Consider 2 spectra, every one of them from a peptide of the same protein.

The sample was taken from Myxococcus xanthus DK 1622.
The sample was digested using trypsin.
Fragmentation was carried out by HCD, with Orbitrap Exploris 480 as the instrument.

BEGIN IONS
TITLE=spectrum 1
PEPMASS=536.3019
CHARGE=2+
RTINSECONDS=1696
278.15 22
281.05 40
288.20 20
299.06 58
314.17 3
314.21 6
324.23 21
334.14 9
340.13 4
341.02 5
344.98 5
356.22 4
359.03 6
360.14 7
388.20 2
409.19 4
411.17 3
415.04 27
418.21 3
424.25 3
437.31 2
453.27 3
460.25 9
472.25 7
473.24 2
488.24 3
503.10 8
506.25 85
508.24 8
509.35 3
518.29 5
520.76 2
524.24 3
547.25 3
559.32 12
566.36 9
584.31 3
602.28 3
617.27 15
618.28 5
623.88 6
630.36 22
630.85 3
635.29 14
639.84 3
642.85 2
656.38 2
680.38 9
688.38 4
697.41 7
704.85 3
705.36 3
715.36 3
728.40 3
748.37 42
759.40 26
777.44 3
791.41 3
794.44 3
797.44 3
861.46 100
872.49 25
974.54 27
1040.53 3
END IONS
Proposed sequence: PIILEPMMK
Match confidence: 99%
Fragment assignments: 278.15 (y2); 324.23 (b3); 356.22 (int ILE); 360.14 (int PMM); 409.19 (y3); 437.31 (b4); 453.27 (int ILEP); 488.24 (y4-18); 506.25 (y4); 566.36 (b5); 617.27 (y5-18); 635.29 (y5); 748.37 (y6); 794.44 (b7); 861.46 (y7); 974.54 (y8)

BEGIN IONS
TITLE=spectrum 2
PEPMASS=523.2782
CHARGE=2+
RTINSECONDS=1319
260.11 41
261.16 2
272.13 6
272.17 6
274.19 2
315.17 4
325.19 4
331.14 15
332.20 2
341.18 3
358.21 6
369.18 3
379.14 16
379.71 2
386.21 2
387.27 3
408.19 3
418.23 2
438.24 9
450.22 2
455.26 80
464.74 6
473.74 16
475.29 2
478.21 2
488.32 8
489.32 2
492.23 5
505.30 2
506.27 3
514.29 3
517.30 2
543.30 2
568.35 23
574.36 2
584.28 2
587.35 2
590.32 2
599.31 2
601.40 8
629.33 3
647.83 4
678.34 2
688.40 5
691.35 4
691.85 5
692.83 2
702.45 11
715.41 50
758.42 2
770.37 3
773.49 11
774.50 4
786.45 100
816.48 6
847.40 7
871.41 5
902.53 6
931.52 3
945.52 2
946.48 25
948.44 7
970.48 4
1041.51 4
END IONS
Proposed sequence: VC(+57.02)AFLPNPK
Match confidence: 99%
Fragment assignments: 260.11 (b2); 261.16 (int FL); 325.19 (int LPN); 331.14 (b3); 332.20 (int AFL); 341.18 (y3-17); 358.21 (y3); 379.14 (int C(+57.02)AF); 438.24 (y4-17); 450.22 (a4); 455.26 (y4); 473.74 (y8^2); 478.21 (b4); 492.23 (int C(+57.02)AFL); 568.35 (y5); 715.41 (y6); 786.45 (y7); 946.48 (y8)

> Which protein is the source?
Elongation factor G 1 (fusA1, Q1D9P5).

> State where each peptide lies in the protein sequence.
VCAFLPNPK (277-285), PIILEPMMK (600-608).

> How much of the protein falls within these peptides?
They cover 18 of 704 residues (3%).